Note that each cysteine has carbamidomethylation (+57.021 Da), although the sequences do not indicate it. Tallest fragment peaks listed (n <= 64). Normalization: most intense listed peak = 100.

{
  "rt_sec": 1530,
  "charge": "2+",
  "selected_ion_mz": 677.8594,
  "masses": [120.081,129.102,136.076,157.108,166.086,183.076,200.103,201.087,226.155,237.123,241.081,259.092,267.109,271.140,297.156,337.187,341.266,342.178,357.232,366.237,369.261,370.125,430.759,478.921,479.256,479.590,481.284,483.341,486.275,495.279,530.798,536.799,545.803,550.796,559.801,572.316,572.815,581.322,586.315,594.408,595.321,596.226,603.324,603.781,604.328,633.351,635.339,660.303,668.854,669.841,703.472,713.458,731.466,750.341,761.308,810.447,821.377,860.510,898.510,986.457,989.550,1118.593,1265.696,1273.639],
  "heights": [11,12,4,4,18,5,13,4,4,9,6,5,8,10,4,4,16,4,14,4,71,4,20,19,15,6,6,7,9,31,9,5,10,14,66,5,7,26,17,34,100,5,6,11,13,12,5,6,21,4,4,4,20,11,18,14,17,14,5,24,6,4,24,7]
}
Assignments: {"y1": 166.086, "y2": 237.123, "y6": 761.308, "y8": 986.457, "b3": 369.261, "b5": 594.408, "b6": 731.466, "b6(2+)": 366.237, "b7": 860.510, "b7(2+)": 430.759, "b8": 989.550, "b8(2+)": 495.279, "b9": 1118.593, "b9(2+)": 559.801, "b10(2+)": 595.321, "b6-H2O": 713.458, "b6-H2O(2+)": 357.232, "b8-H2O(2+)": 486.275, "b9-H2O(2+)": 550.796, "b10-H2O(2+)": 586.315, "a3": 341.266, "a6": 703.472, "precursor-H2O(2+)": 668.854, "int EA-H2O": 183.076, "int EA": 201.087, "int PK": 226.155, "int EE-H2O": 241.081, "int EE": 259.092, "int HE": 267.109, "int PKHEEE": 750.341, "F immonium": 120.081}
Hits:
1. RLVPKHEEEAF - 99%
Modifications: none
Molecular formula: C61H95N17O18
Theoretical neutral mass: 1353.7041 Da
Precursor error: +0.1 ppm
Matched intensity: 66%
Backbone bonds with an ion: 7 of 10
Protein match: Small ribosomal subunit protein mS34 (MRPS34, P82930)
Protein positions: 140-150
Taxon: Homo sapiens
Measured neutral mass: 1353.704 Da

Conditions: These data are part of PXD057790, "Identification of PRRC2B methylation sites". The origin of the sample is Homo sapiens. The study asks whether arginines in the RG-rich regions of the human RNA-binding protein PRRC2B are methylated. HA-tagged PRRC2B was immunoprecipitated from transfected HEK 293T cells, digested with chymotrypsin and analysed by LC-MS/MS to map methylated arginines. Recorded for this sample: strain: HEK 293T; extract: chymotrypsin digest. Protein digestion was performed with chymotrypsin. Spectra from Q Exactive, fragmentation method HCD.